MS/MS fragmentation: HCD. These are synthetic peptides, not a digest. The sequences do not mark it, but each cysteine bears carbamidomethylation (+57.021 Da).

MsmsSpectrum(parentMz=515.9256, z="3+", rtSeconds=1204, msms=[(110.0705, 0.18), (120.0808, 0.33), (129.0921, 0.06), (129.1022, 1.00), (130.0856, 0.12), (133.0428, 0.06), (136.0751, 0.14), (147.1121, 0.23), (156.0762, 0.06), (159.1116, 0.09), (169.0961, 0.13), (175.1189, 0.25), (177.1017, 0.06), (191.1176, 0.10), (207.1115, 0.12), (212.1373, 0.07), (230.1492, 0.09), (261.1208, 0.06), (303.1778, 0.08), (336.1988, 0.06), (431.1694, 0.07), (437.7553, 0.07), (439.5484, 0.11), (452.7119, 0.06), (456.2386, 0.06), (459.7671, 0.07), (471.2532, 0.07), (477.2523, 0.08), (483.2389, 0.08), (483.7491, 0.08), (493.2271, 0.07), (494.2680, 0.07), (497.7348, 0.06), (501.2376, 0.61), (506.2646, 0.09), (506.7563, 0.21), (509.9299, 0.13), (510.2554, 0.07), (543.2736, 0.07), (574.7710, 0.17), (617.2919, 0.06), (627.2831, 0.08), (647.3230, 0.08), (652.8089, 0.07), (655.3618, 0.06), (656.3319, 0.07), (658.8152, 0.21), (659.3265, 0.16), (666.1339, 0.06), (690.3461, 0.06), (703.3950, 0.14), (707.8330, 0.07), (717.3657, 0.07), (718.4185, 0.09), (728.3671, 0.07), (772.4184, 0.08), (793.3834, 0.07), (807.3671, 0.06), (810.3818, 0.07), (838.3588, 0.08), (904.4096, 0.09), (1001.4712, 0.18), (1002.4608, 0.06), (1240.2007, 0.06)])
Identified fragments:
| m/z | ion |
|---|---|
| 175.1189 | y1 +R |
| 647.3230 | y5 |
| 807.3671 | y6 +C |
| 904.4096 | y7 +P |
| 452.7119 | y7^2 |
| 1001.4712 | y8 +P |
| 501.2376 | y8^2 |
| 574.7710 | y9^2 +F |
| 658.8152 | y11^2 +PA |
| 439.5484 | y11^3 |
| 230.1492 | b2 +KT |
| 212.1373 | b2-18 |
| 509.9299 | parent-18^3 |
| 510.2554 | parent-17^3 |
| 120.0808 | imm(F) |
| 133.0428 | imm(C(cam)) |
Sequence: KTPAFPPCCSKPR (confidence 99%)
Modifications: only the fixed ones; Molecular formula: C67H108N20O18S2; Error: -2.7 ppm; Share of listed intensity explained: 33%